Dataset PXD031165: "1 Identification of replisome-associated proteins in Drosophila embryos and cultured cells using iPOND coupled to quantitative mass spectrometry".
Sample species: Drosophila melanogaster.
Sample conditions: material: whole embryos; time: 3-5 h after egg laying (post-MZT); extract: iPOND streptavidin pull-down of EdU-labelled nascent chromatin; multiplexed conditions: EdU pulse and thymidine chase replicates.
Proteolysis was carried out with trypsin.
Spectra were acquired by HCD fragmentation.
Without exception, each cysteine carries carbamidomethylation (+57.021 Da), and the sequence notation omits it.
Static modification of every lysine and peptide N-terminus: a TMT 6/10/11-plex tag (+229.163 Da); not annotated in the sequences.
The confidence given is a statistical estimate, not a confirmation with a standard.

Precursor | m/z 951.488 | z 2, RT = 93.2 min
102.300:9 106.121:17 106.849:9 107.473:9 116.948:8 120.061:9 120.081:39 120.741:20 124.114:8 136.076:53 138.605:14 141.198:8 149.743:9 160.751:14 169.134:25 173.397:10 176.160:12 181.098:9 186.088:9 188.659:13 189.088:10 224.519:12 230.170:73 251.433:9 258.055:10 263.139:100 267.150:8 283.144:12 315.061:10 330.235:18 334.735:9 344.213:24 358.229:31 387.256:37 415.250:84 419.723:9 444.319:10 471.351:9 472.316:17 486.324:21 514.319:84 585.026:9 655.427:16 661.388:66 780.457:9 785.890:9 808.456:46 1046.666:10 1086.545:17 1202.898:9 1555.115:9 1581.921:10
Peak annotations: 263.14 [y2+]; 344.21 [b1+]; 415.25 [b2+]; 514.32 [b3+]; 661.39 [b4+]; 808.46 [b5+]; 1086.55 [b7+]; 387.26 [a2+]; 486.32 [a3+]; 780.46 [a5+]; 120.08 [imm(F)]; 136.08 [imm(Y)]; 230.17 [tag ion]
Suggested sequence: NAVFFYDTQQPVPF, probability 99%
Molecular formula: C89[13C]4H129N18[15N]O24
Matched intensity: 59%
Cleavages seen: 7 of 13
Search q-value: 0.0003
Precursor neutral mass: 1900.961 Da
Cleavage: one end was not made by the enzyme